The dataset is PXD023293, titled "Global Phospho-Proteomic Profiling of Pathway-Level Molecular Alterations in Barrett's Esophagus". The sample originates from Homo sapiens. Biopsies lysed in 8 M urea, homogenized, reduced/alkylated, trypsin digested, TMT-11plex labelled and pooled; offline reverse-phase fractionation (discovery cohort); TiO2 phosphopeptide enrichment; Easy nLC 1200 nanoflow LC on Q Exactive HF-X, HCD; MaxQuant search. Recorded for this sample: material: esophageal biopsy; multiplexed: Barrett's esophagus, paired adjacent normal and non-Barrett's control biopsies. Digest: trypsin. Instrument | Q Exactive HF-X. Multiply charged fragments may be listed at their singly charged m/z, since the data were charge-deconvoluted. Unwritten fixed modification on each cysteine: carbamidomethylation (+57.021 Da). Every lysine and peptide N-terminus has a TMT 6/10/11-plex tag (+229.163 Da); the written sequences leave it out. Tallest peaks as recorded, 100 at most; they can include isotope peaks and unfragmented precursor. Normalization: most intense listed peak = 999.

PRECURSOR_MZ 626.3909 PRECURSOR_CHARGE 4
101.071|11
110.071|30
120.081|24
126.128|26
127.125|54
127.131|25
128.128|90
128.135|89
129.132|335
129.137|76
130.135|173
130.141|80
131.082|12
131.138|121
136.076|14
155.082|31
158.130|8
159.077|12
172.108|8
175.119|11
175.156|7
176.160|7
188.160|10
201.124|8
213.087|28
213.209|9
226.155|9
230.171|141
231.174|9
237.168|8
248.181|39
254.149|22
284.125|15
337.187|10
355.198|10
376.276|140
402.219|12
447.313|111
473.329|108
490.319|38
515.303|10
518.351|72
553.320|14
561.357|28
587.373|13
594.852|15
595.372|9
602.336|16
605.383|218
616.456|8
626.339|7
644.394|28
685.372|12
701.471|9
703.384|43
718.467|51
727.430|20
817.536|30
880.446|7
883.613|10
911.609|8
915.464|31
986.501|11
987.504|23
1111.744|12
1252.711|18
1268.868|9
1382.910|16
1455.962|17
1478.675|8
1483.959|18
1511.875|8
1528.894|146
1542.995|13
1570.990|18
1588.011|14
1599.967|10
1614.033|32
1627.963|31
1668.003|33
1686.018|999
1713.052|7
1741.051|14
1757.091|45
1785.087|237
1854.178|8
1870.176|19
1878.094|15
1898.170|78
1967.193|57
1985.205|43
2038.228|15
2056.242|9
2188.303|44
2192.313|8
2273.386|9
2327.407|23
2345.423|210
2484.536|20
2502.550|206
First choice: GKGPLKNTSDVISAAK (very strong)
Calculated mass: 2501.5352 Da | Intensity explained: 74% | Bonds covered: 12 of 15 | Species: Homo sapiens | Neutral mass: 2501.534 Da
Ions assigned:
376.28: y1
447.31: y2
518.35: y3
605.38: y4
718.47: y5
817.54: y6
701.47: b3
911.61: b5
1268.87: b6
1382.91: b7
1483.96: b8
1570.99: b9
1686.02: b10
1785.09: b11
1898.17: b12
1985.21: b13
2056.24: b14
587.37: y4-H2O
1668.00: b10-H2O
1967.19: b13-H2O
2038.23: b14-H2O
616.46: a2
883.61: a5
1455.96: a8
1543.00: a9
1757.09: a11
1870.18: a12
2502.55: precursor
131.08: int SA-CO
155.08: int GP
159.08: int SA
201.12: int IS
230.17: intact tag
126.13: tag reporter
127.13: tag reporter
127.13: tag reporter
128.13: tag reporter
128.14: tag reporter
129.13: tag reporter
129.14: tag reporter
130.14: tag reporter
130.14: tag reporter
131.14: tag reporter
231.17: intact tag isotope